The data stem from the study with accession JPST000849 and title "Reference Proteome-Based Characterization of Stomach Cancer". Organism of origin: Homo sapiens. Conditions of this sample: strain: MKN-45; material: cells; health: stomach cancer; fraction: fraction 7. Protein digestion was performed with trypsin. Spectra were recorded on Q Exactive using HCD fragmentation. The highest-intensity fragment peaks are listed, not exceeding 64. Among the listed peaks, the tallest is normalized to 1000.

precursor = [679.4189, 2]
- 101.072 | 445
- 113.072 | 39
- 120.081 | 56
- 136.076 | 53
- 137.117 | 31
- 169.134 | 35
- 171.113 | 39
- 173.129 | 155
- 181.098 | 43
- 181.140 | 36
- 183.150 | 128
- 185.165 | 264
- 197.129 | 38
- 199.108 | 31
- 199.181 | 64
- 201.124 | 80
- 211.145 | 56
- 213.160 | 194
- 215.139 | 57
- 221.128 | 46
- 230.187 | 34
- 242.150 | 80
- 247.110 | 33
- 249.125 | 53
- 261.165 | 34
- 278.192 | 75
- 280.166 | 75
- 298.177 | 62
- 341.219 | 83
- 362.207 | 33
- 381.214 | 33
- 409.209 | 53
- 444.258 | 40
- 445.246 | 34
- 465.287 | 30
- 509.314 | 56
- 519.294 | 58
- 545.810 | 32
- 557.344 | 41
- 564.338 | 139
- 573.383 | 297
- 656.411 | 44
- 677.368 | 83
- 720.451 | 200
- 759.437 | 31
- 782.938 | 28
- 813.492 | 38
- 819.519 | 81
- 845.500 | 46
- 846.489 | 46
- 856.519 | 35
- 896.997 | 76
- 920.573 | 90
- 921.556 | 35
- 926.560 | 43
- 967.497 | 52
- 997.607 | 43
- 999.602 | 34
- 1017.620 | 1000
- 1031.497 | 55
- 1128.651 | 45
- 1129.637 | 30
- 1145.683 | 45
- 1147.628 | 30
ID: VLQPTVFPVVPR[Label:13C(6)], almost certain
Monoisotopic mass: 1356.8225 Da; Protein match: Long-chain-fatty-acid--CoA ligase 1 (ACSL1, P33121); Position in protein: 357-368; Organism: Homo sapiens
Matched peaks:
immonium Q: 101.072
immonium F: 120.081
int. PV-CO: 169.134
int. PT-CO: 171.113
int. TV-CO: 173.129
int. PT-H2O: 181.098
y1: 181.140
a2: 185.165
int. PV: 197.129
int. PT: 199.108
int. TV: 201.124
b2: 213.160
int. LQ: 242.150
y2-NH3: 261.165
y2: 278.192
int. PTV-H2O: 280.166
int. PTV: 298.177
b3: 341.219
int. PTVF: 445.246
y9++: 509.314
y10-H2O++: 564.338
y5: 573.383
y6: 720.451
y7: 819.519
y8: 920.573
y9-H2O: 999.602
y9: 1017.620
y10-NH3: 1128.651
y10: 1145.683